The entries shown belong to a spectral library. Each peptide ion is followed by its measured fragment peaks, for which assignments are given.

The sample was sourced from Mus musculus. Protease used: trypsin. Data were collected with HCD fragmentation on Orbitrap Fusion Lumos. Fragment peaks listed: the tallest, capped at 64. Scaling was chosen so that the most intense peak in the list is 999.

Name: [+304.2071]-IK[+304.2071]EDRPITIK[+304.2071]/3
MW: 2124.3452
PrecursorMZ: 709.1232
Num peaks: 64
125.115 36
136.076 65
158.964 43
175.119 60
178.054 49
178.254 56
178.264 177
210.026 109
228.155 72
230.171 263
288.204 46
303.198 97
305.215 157 whole tag
323.225 66
359.103 36
388.289 153
416.285 105
418.298 63 b1
430.141 49
431.143 64
432.138 52
451.321 247 y1
516.350 130 y6²⁺
544.342 50
547.841 59 b4²⁺
573.863 123 y7²⁺
580.365 73
625.891 83 b5²⁺
652.404 43
659.884 43
665.455 42 y3
673.384 47
674.387 49
703.449 152 p-NH3³⁺
744.430 39
854.535 52 y9²⁺
875.584 99 y5
948.598 122
974.602 48
975.605 73
976.110 108
983.114 343
983.495 43
984.505 81
984.618 999
998.617 44
999.113 62
1000.528 53
1001.532 127
1031.688 65 y6
1094.667 140 b4
1187.654 46
1256.672 40
1257.677 49
1259.691 101
1260.700 117
1261.688 116
1262.688 162
1805.074 86
1807.078 57
1811.110 182
1813.107 203
1815.126 108
1817.118 107
Certainty: 0.99